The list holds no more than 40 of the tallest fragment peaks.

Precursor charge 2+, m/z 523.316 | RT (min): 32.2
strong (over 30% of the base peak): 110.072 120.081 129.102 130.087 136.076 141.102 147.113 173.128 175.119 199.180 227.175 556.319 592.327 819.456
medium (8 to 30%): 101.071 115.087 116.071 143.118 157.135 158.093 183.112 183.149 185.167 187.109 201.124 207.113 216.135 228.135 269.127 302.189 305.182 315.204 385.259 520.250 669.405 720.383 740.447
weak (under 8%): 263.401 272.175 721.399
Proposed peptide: LLVQSSLGTK
ID confidence: 99%
Other possibilities: none in contention
Modifications: none; Chemical formula: C46H84N12O15; Matched intensity: 38%; Backbone bonds with an ion: 5 of 9; Protein: T-complex protein 1 subunit gamma (PHATRDRAFT_21789, B7G4D0); Location: 160-169; Order taken from the database: S5-L7, G8-T9
Fragment assignments:
101.071 immonium Q
129.102 y(1)-H2O
130.087 y(1)-NH3
147.113 y(1)
199.180 a(2)
227.175 b(2)
305.182 y(3)
592.327 y(6)
720.383 y(7)
819.456 y(8)

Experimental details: The sample derives from Phaeodactylum tricornutum. Sample details: strain: Pt1 CCMP2561; material: cells; time: 7 days. The peptides come from proteins digested with trypsin. MS instrument: Q Exactive HF | fragmentation: HCD.